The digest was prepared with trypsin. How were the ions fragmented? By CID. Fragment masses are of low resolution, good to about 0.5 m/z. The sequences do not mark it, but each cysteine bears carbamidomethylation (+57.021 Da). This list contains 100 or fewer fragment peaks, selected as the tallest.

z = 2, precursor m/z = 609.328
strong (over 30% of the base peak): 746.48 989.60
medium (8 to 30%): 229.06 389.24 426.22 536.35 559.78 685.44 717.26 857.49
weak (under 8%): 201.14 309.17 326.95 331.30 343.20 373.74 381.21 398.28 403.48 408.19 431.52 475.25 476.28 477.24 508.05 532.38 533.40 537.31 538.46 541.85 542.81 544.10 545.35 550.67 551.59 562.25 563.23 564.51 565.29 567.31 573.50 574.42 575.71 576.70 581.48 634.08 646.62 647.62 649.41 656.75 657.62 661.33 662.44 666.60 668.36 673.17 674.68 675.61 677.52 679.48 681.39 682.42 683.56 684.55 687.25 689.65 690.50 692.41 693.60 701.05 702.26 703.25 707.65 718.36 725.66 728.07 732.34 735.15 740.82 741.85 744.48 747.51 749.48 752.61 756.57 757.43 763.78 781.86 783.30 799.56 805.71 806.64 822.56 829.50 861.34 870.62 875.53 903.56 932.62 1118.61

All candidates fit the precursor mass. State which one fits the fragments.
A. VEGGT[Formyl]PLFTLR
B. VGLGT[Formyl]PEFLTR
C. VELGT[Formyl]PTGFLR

VEGGT[Formyl]PLFTLR, choice A.

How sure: 0.90
What each peak is: 989.60 y9+ | 746.48 y6+ | 857.49 y7-H2O+ | 536.35 y4+ | 229.06 b2+ | 559.78 y10++ | 389.24 y3+ | 201.14 a2+ | 932.62 y8+ | 682.42 b7+ | 875.53 y7+ | 1118.61 y10+ | 649.41 y5+ | 537.31 y4+ M+1 | 747.51 y6+ M+1 | 343.20 b4+ | 829.50 b8+